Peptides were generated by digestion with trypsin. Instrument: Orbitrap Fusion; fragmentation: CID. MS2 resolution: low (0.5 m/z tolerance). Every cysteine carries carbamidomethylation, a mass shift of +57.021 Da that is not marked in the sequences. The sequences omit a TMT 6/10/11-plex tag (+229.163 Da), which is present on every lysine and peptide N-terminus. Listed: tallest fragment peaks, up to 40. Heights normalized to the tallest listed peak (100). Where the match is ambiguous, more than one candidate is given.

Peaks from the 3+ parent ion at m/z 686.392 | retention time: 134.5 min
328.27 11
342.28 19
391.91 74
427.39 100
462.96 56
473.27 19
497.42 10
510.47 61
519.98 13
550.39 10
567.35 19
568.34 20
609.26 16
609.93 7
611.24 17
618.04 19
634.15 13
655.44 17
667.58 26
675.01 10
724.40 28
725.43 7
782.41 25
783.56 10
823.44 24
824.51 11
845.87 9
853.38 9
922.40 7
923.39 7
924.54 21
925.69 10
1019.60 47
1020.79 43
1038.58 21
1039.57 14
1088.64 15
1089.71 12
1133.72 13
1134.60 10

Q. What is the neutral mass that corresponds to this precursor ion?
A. Neutral mass: 2056.154 Da; formula: (m/z − 1.00728) × 3.

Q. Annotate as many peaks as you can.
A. 497.42 [y4]; 611.24 [y5 +N]; 724.40 [y6 +I]; 823.44 [y7 +V]; 922.40 [y8 +V]; 1019.60 [y9 +P]; 510.47 [y9²⁺]; 1133.72 [y10 +N]; 567.35 [y10²⁺]; 473.27 [b2 +EN]; 782.41 [b5 +PIV]; 391.91 [b5²⁺]; 853.38 [b6 +A]; 427.39 [b6²⁺]; 924.54 [b7 +A]; 462.96 [b7²⁺]; 1038.58 [b8 +N]; 519.98 [b8²⁺]; 568.34 [b9²⁺ +P]; 618.04 [b10²⁺ +V]; 667.58 [b11²⁺ +V]; 845.87 [b14²⁺ +INE]; 655.44 [a4]; 725.43 [y6 M+1]; 783.56 [b5 M+1]; 824.51 [y7 M+1]; 925.69 [b7 M+1]; 1039.57 [b8 M+1]; 1134.60 [y10 M+1]

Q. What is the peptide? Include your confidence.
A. ENPIVAANPVVINELVH
Match probability: 99%

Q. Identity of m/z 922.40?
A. Peak at m/z 922.40, assigned y8: the last 8 residues (VVINELVH), charge 1+.

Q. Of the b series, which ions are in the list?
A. b2, b5, b6, b7, b8, b9, b10, b11 and b14.

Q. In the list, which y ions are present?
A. y4, y5, y6, y7, y8, y9 and y10.